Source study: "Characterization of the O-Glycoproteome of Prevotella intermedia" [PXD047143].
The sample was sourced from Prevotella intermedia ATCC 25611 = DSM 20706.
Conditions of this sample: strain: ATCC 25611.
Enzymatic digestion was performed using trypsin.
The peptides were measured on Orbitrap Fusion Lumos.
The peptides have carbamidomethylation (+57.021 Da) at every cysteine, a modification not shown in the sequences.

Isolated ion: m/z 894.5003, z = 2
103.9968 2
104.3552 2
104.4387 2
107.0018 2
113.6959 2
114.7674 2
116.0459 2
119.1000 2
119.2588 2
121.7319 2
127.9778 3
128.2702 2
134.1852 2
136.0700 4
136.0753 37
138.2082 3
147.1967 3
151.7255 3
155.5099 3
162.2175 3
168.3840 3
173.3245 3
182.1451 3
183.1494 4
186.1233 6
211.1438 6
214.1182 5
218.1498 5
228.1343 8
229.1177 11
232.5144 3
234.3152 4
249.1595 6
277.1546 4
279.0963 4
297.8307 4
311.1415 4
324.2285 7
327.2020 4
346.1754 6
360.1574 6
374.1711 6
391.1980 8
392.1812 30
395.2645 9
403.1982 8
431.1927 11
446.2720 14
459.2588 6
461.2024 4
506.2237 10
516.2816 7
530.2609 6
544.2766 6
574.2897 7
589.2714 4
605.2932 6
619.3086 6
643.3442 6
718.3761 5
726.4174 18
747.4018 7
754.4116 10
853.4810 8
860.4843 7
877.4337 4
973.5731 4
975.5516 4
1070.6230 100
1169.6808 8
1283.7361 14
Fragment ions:
ion	m/z
y2	218.1498
y7	747.4018
y8	860.4843
y9	973.5731
y10	1070.6230
y11	1169.6808
y12	1283.7361
b2	229.1177
b3	392.1812
b5	619.3086
b6	718.3761
b3-H2O	374.1711
int. PI-CO	183.1494
int. NV-CO	186.1233
int. PI	211.1438
int. NV	214.1182
int. IN	228.1343
int. YI-CO	249.1595
int. YI	277.1546
int. DY	279.0963
int. PIL	324.2285
int. INV	327.2020
int. N[Ammonia-loss]VY	360.1574
int. YIN	391.1980
int. PILA	395.2645
int. AN[Ammonia-loss]VY	431.1927
int. DYIN	506.2237
immonium Y	136.0753
Peptide call: LDYINVPILAN[Ammonia-loss]VYVAK
Reliability: 70%
Alternatives: n/a
Precursor neutral mass: 1786.986 Da